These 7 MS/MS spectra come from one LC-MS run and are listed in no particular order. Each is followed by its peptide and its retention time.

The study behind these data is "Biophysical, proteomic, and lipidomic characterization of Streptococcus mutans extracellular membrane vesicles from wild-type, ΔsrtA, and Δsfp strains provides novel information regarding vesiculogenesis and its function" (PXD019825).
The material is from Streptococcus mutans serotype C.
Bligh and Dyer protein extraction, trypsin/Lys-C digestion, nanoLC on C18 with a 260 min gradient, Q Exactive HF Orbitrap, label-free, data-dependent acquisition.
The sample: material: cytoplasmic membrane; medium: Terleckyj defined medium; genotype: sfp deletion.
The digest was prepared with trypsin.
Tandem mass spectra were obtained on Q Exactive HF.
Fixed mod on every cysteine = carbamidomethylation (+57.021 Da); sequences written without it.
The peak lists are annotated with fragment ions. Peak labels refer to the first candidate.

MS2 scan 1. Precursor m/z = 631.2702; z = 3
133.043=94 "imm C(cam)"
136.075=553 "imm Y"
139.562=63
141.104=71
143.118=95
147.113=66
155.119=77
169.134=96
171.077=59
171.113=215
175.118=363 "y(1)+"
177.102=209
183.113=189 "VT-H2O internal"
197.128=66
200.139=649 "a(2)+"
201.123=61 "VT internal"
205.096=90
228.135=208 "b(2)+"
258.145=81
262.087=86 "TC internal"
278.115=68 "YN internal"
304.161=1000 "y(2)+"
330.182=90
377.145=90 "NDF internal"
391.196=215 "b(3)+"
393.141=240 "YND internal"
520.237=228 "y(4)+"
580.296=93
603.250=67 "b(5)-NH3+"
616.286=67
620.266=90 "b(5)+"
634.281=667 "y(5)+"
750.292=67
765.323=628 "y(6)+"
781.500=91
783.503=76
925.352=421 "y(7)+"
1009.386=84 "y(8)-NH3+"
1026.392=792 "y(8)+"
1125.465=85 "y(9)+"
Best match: NLYNDFVTCMNTDER
Confidence: 99%
Runners-up: none found
Retention time: 89.6 min

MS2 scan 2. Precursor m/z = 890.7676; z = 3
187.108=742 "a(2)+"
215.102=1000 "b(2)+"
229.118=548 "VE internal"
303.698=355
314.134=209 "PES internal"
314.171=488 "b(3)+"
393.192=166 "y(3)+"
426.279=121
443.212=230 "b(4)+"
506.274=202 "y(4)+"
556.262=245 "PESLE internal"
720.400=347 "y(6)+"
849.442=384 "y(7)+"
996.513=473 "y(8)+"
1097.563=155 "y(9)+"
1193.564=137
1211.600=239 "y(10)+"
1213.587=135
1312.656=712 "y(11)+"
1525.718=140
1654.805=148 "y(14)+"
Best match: DVVEFPESLENVTNTFETLLSMR
Confidence: 99%
Runners-up: none found
Retention time: 174.4 min

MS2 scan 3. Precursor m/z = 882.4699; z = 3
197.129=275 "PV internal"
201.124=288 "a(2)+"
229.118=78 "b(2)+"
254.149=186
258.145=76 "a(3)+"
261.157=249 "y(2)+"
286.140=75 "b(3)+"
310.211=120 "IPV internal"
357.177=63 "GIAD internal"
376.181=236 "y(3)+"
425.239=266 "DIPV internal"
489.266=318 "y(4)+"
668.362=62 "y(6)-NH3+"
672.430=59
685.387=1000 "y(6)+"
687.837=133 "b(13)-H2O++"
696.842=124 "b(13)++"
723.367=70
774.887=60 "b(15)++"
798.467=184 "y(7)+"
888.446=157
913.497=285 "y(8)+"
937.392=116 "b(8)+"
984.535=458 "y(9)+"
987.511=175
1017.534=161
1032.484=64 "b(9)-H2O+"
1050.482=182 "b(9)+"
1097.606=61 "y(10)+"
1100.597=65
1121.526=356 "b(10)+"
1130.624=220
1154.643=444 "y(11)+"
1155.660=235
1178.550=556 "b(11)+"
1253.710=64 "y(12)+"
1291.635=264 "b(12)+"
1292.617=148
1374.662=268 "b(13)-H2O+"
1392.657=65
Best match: DLGYYHSTLAGLTVGIADIPVIDNK
Confidence: 99%
Runners-up: none found
Retention time: 121.4 min

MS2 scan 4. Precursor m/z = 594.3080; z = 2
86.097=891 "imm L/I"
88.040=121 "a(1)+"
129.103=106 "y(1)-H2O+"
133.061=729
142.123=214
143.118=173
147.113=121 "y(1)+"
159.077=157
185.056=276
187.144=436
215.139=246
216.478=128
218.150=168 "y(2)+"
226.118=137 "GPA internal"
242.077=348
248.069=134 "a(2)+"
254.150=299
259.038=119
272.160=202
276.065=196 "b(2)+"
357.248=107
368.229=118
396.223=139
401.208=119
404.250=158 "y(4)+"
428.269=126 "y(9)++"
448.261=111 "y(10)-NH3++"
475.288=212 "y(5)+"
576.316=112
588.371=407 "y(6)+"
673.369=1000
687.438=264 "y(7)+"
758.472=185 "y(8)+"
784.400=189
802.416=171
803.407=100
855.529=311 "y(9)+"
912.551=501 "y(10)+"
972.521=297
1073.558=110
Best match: DCGPAVLASVAK
Confidence: 99%
Runners-up: none found
Probable second peptide in the scan: ITGIEPGAGIMK, charge 2, m/z 593.83; its peaks: b(2)+ = 215.139, b(3)+ = 272.160, y(6)+ = 576.316, y(7)+ = 673.369, y(8)+ = 802.416, y(10)+ = 972.521, y(11)+ = 1073.558
Retention time: 53.7 min

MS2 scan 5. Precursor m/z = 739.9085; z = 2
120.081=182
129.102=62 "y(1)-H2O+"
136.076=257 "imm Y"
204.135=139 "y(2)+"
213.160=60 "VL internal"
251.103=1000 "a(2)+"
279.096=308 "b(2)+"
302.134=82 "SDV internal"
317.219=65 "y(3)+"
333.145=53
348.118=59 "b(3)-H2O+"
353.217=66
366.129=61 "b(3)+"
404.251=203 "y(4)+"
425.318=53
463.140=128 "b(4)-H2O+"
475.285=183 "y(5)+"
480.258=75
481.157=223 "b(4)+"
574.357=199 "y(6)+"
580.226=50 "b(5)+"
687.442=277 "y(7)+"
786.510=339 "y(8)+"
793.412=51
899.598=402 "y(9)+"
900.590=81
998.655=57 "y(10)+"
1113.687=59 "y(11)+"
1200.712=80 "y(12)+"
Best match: DYSDVLVLVASIGK
Confidence: 99%
Runners-up: none found
Retention time: 136.3 min

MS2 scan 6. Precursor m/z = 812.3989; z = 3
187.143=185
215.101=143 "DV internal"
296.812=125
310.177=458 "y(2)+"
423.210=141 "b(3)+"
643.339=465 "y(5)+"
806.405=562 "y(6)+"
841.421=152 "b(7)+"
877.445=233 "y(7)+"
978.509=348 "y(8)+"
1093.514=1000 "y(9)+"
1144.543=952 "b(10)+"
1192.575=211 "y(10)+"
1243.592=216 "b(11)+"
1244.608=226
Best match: WVHFGLTSTDVVDTAYGYLYK
Confidence: 99%
Runners-up: none found
Retention time: 113.7 min

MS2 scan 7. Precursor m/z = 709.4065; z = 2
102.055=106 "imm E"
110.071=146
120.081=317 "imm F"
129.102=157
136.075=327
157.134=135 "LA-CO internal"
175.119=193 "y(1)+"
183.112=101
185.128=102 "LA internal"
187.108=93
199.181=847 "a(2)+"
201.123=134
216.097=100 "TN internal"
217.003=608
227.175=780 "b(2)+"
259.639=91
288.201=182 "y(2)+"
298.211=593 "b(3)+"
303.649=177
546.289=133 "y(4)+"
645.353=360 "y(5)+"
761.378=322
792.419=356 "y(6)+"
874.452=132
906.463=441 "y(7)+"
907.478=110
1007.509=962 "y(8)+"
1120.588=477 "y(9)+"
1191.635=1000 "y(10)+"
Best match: LLALTNFVEELR
Confidence: 99%
Runners-up: none found
Retention time: 111.5 min